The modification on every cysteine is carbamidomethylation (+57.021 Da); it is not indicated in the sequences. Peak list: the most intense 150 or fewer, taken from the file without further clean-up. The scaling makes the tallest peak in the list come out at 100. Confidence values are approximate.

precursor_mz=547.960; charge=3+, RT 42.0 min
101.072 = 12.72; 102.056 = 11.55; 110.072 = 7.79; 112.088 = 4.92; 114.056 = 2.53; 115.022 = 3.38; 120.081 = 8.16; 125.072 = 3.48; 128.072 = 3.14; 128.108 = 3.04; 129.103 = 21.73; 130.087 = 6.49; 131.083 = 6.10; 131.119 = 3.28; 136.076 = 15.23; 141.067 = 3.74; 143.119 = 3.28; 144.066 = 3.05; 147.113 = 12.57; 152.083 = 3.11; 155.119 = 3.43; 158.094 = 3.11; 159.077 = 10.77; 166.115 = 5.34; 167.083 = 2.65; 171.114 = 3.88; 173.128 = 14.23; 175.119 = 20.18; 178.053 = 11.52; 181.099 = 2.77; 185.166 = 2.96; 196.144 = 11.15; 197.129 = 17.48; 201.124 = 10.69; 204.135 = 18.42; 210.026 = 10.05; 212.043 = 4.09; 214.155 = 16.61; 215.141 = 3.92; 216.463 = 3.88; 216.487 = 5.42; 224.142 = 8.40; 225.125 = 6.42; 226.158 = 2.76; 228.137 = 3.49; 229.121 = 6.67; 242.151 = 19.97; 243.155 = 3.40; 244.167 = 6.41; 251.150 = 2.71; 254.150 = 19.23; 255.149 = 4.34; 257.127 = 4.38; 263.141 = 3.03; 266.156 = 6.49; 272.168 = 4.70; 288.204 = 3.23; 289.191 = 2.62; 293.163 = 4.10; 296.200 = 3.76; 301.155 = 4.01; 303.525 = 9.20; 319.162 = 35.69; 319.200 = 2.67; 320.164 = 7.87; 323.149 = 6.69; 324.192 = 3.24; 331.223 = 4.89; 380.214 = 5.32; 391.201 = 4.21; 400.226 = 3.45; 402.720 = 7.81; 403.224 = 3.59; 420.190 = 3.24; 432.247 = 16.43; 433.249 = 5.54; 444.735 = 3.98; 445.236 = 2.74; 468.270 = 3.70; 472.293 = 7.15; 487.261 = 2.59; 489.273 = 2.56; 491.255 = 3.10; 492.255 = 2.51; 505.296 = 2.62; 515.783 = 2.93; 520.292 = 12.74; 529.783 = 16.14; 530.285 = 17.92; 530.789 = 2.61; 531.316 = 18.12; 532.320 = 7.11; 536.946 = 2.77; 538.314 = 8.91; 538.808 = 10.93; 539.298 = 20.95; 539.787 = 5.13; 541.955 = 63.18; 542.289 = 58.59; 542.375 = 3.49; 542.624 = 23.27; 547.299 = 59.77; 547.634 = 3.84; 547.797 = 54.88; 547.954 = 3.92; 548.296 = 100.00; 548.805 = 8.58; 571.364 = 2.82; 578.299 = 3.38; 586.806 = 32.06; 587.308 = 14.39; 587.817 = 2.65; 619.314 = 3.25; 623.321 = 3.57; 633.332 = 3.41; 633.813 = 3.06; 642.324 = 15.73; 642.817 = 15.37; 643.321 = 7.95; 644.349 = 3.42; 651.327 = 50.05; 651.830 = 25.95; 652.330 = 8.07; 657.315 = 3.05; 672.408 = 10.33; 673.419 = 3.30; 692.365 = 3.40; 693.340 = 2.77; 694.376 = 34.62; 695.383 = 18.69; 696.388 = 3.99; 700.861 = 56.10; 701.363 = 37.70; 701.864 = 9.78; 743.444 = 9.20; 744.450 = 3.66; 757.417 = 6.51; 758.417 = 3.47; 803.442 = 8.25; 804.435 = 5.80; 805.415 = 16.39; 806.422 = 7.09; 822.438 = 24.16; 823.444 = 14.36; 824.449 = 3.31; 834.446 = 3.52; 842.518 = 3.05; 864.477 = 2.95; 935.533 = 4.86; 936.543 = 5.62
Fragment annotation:
y1: 175.119
y2: 331.223
y2++: 166.115
y4++: 266.156
y6++: 380.214
y7++: 444.735
y9++: 529.783
y10++: 586.806
y11++: 651.327
y12++: 700.861
y13++: 757.417
b2: 242.151
y1-NH3: 158.094
y10-NH3++: 578.299
y11-H2O++: 642.324
y11-NH3++: 642.817
b2-H2O: 224.142
b2-NH3: 225.125
b3-NH3: 324.192
b6-H2O: 623.321
a1: 101.072
a2: 214.155
precursor-H2O+++: 541.955
immonium E: 102.056
immonium R-NH3: 112.088
b2 isotope: 243.155
y7++ isotope: 445.236
y9++ isotope: 530.285
y9++ 2nd isotope: 530.789
precursor-H2O+++ isotope: 542.289
precursor-H2O+++ 2nd isotope: 542.624
y10++ isotope: 587.308
y11-NH3++ isotope: 643.321
y11++ isotope: 651.830
y11++ 2nd isotope: 652.330
y12++ isotope: 701.363
y12++ 2nd isotope: 701.864
Putative peptide: QLVQ(deam)NGIELDAERR, probability 90% / QLVQN(deam)GIELDAERR, probability 10%
These differ only in where the modification sits.
Molecular formula: C68H116N22O25
Intensity explained: 38%
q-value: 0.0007
Protein match: SPFH domain-containing protein (KB449_07870, A0ABT6TFZ3)
Neutral mass: 1640.858 Da
Stretches of unproven order: G6-I7, L9-D10, A11-E12

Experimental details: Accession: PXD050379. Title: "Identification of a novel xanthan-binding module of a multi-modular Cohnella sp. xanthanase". In terms of species, the sample is from Cohnella sp. Sample details: strain: 56 VKM B-36720; genome: JAZDQE000000000; material: culture supernatant (secretome); extract: in-gel tryptic digest. Digestion was done with trypsin. Tandem mass spectra were obtained on Q Exactive HF by means of HCD fragmentation.